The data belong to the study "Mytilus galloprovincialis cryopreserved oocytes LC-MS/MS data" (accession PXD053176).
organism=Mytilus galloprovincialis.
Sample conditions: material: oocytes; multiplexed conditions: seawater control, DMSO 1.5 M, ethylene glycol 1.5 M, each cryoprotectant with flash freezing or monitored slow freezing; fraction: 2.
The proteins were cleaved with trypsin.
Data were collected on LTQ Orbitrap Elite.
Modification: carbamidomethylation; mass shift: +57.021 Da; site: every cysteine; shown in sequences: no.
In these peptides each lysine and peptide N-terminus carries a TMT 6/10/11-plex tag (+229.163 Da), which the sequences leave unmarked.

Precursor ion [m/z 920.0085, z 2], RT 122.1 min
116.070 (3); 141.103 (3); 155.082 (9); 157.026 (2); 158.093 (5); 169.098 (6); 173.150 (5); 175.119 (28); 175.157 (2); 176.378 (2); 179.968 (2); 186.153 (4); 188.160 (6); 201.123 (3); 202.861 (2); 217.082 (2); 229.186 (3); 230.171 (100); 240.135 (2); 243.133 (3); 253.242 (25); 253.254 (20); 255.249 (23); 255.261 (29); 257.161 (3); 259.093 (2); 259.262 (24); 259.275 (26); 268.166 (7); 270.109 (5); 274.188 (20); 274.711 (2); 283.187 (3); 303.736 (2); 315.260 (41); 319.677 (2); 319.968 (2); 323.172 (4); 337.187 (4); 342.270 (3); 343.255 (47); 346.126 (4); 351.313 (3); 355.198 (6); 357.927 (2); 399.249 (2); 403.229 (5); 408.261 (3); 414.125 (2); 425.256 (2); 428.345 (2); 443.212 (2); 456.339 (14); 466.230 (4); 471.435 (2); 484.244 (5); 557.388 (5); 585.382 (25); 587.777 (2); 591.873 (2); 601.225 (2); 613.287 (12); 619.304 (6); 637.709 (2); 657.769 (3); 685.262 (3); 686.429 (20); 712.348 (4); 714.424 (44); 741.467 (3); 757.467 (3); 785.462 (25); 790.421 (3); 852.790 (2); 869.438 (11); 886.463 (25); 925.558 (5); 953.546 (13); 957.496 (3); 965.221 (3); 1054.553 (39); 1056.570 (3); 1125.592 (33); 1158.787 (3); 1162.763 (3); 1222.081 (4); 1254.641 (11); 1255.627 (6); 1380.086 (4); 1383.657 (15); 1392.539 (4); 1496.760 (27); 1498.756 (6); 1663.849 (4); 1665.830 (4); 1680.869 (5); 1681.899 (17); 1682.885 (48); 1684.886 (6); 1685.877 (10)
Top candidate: IIEEAPAPGLSEEVR - 99%
PTMs: only the fixed ones
Elemental formula: C78[13C]4H136N19[15N]O27
Theoretical neutral mass: 1837.9988 Da
Protein: 3-methylcrotonyl-CoA carboxylase alpha subunit (MGAL_10B020298, A0A8B6HQN1)
Species: Mytilus galloprovincialis
Observed mass: 1838.002 Da
Ions assigned:
ion	m/z
cleaved tag	230.171
b1	343.255
b4	714.424
a1	315.260
y10	1054.553
y11	1125.592
y1	175.119
y14	1496.760
b5	785.462
y8	886.463
b3	585.382
y2	274.188
a4	686.429
b2	456.339
b7	953.546
internal PGLSEE	613.287
y8-NH3	869.438
y12	1254.641
internal PG	155.082
internal PGL	268.166
internal AP	169.098
y5	619.304
internal PGLS	355.198
a3	557.388
a7	925.558
y3	403.229
y1-NH3	158.093
internal PGLSE	484.244
internal PAPG	323.172
internal SEE	346.126
internal APAP	337.187
a5	757.467
y2-NH3	257.161
internal IE	243.133
internal LS	201.123
y9	957.496
internal AP-CO	141.103
internal SE	217.082
internal IEEA	443.212
internal APA	240.135
internal EE	259.093
a2	428.345